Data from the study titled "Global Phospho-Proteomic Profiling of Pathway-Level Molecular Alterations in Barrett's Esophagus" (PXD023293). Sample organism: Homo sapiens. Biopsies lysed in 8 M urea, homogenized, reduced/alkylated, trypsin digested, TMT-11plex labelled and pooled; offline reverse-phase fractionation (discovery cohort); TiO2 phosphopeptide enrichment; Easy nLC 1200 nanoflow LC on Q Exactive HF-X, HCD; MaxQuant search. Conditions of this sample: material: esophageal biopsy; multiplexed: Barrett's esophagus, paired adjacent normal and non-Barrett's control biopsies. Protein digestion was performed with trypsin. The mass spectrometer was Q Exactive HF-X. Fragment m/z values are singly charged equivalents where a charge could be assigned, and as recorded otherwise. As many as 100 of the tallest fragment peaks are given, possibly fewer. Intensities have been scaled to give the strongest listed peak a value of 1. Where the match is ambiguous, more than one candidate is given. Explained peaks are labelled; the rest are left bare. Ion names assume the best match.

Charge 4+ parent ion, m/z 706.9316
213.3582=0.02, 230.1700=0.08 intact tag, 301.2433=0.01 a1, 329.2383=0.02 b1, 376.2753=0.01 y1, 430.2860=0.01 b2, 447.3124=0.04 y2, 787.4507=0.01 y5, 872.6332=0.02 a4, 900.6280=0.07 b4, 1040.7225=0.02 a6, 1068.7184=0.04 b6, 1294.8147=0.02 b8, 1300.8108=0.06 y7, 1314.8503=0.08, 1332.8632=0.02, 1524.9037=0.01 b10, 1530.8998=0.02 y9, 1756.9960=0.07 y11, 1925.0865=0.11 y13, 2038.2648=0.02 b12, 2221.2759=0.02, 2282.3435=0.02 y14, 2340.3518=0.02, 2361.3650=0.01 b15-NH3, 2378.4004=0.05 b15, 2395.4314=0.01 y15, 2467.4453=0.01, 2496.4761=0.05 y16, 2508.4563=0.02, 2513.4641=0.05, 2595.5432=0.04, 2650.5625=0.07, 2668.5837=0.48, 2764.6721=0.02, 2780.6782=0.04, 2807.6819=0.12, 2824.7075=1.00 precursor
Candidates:
1) [TMT6plex]-VTIK[TMT6plex]PAPETEK[TMT6plex]RPQDAK[TMT6plex] (prob. 0.99)
Modifications: a TMT 6/10/11-plex tag on the N-terminus, a TMT 6/10/11-plex tag on K4, a TMT 6/10/11-plex tag on K11 and a TMT 6/10/11-plex tag on K17
Elemental formula: C115[13C]16H222N28[15N]4O35
Precursor mass error: -0.7 ppm
Intensity explained: 64%
Bond coverage: 10 of 16
Protein match: Complement C3 (C3, P01024)
Protein positions: 1365-1381
Taxon: Homo sapiens